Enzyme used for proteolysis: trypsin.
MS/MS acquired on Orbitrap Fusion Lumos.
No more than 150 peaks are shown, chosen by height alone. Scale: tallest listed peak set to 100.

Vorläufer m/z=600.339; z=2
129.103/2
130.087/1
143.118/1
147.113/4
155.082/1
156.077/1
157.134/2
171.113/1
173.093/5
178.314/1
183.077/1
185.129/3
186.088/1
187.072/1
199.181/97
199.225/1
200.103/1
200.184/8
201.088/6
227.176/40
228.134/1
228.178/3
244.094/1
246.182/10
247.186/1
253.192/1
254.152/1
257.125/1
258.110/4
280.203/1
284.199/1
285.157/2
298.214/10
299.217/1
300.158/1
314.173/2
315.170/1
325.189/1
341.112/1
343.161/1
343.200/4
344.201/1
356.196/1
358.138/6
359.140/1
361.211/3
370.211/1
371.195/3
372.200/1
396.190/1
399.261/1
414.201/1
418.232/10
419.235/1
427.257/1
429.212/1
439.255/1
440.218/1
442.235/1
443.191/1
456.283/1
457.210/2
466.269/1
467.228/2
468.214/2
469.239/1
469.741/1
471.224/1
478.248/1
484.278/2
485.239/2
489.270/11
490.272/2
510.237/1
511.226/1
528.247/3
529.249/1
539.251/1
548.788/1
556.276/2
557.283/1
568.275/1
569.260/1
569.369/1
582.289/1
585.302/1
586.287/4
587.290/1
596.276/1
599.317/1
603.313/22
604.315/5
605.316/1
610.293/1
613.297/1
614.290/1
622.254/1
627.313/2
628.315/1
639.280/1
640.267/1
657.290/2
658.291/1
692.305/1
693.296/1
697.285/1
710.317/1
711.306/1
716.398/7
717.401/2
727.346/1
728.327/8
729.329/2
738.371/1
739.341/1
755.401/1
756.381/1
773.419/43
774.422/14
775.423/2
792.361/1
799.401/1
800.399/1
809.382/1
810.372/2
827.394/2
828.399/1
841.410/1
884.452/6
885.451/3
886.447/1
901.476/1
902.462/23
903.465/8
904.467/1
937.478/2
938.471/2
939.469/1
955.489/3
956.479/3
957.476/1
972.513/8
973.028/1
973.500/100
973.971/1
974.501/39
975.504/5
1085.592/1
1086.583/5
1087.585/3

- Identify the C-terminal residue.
  Residue: lysine (K).

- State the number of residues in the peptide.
  Residue count: 12.

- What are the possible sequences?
  LIAQ(+0.98)GINAGDVK, probability 0.99

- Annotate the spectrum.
  y1-H2O+ 129.103
y1-NH3+ 130.087
int GI-CO 143.118
y1+ 147.113
int IA-CO 157.134
int GI 171.113
int AQ(+0.98)-CO 173.093
int IA 185.129
int NA 186.088
int Q(+0.98)G 187.072
a2+ 199.181
a2+ isotope 200.184
int AQ(+0.98) 201.088
b2+ 227.176
int IN 228.134
b2+ isotope 228.178
int AGD 244.094
y2+ 246.182
y2+ isotope 247.186
int AQ(+0.98)G 258.110
b3-H2O+ 280.203
int GIN 285.157
b3+ 298.214
b3+ isotope 299.217
int Q(+0.98)GI 300.158
int IAQ(+0.98) 314.173
int AGDV 343.161
y3-H2O+ 343.200
y3-H2O+ isotope 344.201
int GINA 356.196
int NAGD 358.138
int NAGD isotope 359.140
y3+ 361.211
int IAQ(+0.98)G 371.195
int IAQ(+0.98)G isotope 372.200
a4+ 399.261
int Q(+0.98)GIN 414.201
y4+ 418.232
y4+ isotope 419.235
b4+ 427.257
a5+ 456.283
b5-H2O+ 466.269
y10-H2O++ 478.248
b5+ 484.278
y5+ 489.270
y5+ isotope 490.272
y6-H2O+ 585.302
y6-NH3+ 586.287
y6-NH3+ isotope 587.290
y6+ 603.313
y6+ isotope 604.315
y6+ 2nd isotope 605.316
y7+ 716.398
y7+ isotope 717.401
y8-H2O+ 755.401
y8+ 773.419
y8+ isotope 774.422
y8+ 2nd isotope 775.423
y9-H2O+ 884.452
y9-H2O+ isotope 885.451
y9-H2O+ 2nd isotope 886.447
y9+ 902.462
y9+ isotope 903.465
y9+ 2nd isotope 904.467
y10-H2O+ 955.489
y10-NH3+ 956.479
y10-NH3+ isotope 957.476
y10+ 973.500
y10+ isotope 974.501
y10+ 2nd isotope 975.504
y11+ 1086.583
y11+ isotope 1087.585

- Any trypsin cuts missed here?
  Zero.

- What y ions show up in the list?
  y1, y2, y3, y4, y5, y6, y7, y8, y9, y10 and y11.

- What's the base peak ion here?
  m/z 973.500 is assigned as y10+, that is, the last 10 residues (AQGINAGDVK), charge 1+.

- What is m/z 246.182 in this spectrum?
  That peak, m/z 246.182, is y2+: the last 2 residues (VK), charge 1+.